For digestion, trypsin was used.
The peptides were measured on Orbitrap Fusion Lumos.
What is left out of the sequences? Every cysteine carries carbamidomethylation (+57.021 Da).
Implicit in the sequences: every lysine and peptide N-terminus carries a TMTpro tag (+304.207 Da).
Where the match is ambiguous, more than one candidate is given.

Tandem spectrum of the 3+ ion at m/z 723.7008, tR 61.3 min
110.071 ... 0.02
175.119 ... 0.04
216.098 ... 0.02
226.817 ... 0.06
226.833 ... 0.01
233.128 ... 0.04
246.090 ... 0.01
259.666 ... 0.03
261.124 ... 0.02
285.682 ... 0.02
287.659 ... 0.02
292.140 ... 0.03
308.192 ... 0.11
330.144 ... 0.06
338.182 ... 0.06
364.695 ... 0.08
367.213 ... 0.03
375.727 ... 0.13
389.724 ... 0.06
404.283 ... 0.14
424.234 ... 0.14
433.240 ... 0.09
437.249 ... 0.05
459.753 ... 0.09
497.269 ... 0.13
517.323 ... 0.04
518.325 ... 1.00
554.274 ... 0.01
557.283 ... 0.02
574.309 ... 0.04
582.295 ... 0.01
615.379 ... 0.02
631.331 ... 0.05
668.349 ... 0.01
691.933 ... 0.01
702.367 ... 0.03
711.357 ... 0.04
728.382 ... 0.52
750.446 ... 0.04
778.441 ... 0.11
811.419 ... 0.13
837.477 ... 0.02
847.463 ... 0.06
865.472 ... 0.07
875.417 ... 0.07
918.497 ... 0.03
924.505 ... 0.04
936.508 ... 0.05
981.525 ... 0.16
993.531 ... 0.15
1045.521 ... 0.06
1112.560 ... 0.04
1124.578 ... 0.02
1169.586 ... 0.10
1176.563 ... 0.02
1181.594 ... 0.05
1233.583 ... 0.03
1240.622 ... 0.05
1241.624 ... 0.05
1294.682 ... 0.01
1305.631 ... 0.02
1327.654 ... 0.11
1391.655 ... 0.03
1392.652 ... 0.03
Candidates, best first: {"VNPYSAGMGLM[Oxidation]PGHVYR": "99%"}
Modifications: oxidation on M11; Formula: C90[13C]7H150N24[15N]2O26S2; Monoisotopic mass: 2168.0832 Da; Precursor error: -1.2 ppm; Share of listed intensity explained: 78%; Backbone bonds with an ion: 16 of 16; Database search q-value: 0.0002; Precursor neutral mass: 2168.081 Da; Order taken from the database: none
Ion assignments: 110.07: H immonium; 175.12: y1; 216.10: int SAG; 233.13: int PY-CO; 246.09: int GMG; 261.12: int PY; 287.66: y4^2; 292.14: int PGH; 338.18: y2; 364.70: y6^2; 404.28: b1; 437.25: y3; 518.33: b2; 554.27: int PGHVY; 557.28: y4-NH3; 574.31: y4; 615.38: b3; 631.33: y5; 702.37: prec-CH4SO^3; 711.36: y6-NH3; 728.38: y6; 750.45: a4; 778.44: b4; 811.42: y7-CH4SO; 837.48: a5; 847.46: b5-H2O; 865.47: b5; 875.42: y7; 918.50: b6-H2O; 924.51: y8-CH4SO; 936.51: b6; 981.53: y9-CH4SO; 993.53: b7; 1045.52: y9; 1112.56: y10-CH4SO; 1124.58: b8; 1169.59: y11-CH4SO; 1176.56: y10; 1181.59: b9; 1233.58: y11; 1240.62: y12-CH4SO; 1241.62: y12-CH4SO isotope; 1294.68: b10; 1327.65: y13-CH4SO; 1391.66: y13; 1392.65: y13 isotope